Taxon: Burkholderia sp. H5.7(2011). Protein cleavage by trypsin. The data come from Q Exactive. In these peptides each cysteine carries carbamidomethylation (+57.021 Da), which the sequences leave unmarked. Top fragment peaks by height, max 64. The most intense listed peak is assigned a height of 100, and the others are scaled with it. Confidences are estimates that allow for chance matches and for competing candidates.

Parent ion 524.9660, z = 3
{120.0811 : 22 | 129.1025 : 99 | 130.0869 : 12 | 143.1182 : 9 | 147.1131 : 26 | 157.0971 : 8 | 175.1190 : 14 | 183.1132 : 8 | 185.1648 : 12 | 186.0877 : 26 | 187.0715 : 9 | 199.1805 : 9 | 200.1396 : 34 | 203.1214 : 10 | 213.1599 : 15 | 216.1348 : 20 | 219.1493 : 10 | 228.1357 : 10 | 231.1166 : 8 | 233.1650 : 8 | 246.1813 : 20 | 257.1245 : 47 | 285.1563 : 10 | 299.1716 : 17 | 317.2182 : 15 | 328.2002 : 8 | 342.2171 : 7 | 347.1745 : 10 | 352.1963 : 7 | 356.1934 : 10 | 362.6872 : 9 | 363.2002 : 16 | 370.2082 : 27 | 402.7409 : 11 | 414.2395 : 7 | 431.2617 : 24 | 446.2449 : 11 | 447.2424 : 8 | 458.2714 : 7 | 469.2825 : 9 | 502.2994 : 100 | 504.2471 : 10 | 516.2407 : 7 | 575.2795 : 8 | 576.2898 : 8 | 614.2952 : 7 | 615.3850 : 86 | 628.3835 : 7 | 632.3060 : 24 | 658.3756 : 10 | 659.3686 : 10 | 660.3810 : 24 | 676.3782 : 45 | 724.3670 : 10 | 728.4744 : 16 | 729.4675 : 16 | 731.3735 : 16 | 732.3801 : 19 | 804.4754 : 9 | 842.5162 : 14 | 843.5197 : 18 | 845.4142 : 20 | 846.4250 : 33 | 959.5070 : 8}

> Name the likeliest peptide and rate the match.
SKMVEGVNILANAVK (99%)

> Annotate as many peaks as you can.
147.1131: y(1) | 246.1813: y(2) | 317.2182: y(3) | 431.2617: y(4) | 502.2994: y(5) | 615.3850: y(6) | 728.4744: y(7) | 842.5162: y(8) | 216.1348: b(2) | 347.1745: b(3) | 446.2449: b(4) | 575.2795: b(5) | 632.3060: b(6) | 731.3735: b(7) | 845.4142: b(8) | 129.1025: y(1)-H2O | 130.0869: y(1)-NH3 | 414.2395: y(4)-NH3 | 614.2952: b(6)-H2O | 257.1245: internal ANA | 285.1563: internal NAV | 299.1716: internal LAN | 356.1934: internal ANAV | 370.2082: internal LANA

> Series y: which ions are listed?
y1, y2, y3, y4, y5, y6, y7 and y8.

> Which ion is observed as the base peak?
m/z 502.2994, ion y(5), the last 5 residues (ANAVK), charge 1+.

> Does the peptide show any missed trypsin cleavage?
Uncut after K2; total 1.